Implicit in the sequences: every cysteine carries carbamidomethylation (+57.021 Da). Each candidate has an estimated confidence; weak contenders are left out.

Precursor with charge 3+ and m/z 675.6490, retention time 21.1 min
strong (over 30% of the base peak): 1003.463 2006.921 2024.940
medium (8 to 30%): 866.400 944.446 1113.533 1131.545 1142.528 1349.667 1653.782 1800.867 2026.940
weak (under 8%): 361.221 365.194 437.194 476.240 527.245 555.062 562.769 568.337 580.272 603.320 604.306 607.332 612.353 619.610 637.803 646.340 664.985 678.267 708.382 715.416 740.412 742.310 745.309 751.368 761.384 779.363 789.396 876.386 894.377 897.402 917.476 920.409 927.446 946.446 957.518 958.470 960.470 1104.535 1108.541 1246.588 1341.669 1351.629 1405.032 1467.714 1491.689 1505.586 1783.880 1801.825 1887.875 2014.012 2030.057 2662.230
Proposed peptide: HSFYMLDKHDFQDSVR
P(correct): 0.99
Modified residues: none
From protein: Integrin alpha-1 (ITGA1, P56199)
Species: Homo sapiens
Observed mass: 2023.925 Da
Order taken from the database: Y4-L6, V15-R16
Annotated peaks: 361.22 y3; 476.24 y4; 580.27 b9^2; 604.31 y5; 751.37 y6; 779.36 b6; 866.40 y7; 876.39 b14^2; 894.38 b7; 944.45 y15^2; 1003.46 y8; 1113.53 y9-18; 1131.55 y9; 1142.53 b9-17; 1246.59 y10; 1341.67 y11-18; 1653.78 y13; 1800.87 y14; 1887.88 y15; 2024.94 p

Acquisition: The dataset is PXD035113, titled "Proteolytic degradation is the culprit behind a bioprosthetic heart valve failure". Species sampled: Homo sapiens. Peptides were produced with trypsin as the protease. Data were collected on maXis.